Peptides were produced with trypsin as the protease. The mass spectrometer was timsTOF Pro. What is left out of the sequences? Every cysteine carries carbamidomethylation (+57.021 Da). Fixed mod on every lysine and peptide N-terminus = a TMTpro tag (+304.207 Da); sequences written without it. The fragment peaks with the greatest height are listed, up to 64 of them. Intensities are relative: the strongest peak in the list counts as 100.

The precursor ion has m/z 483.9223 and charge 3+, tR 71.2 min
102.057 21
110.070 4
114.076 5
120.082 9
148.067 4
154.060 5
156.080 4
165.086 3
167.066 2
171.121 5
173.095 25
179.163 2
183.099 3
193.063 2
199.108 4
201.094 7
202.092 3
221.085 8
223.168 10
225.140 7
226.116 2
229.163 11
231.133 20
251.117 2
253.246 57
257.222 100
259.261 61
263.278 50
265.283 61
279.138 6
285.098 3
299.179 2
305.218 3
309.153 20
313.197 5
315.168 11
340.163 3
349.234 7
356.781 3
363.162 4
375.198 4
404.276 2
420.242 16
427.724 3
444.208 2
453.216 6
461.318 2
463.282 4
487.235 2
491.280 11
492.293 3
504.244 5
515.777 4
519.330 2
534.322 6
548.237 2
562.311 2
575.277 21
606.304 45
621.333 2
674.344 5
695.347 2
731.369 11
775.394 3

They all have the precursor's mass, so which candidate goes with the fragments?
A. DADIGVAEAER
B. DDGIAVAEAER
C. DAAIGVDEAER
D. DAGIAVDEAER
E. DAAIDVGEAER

DADIGVAEAER, choice A.

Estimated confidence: almost certain, 99%
Marked peaks:
  375.198 y3
  504.244 y4
  575.277 y5
  674.344 y6
  731.369 y7
  420.242 b1
  491.280 b2
  606.304 b3
  279.138 y5-H2O(2+)
  463.282 a2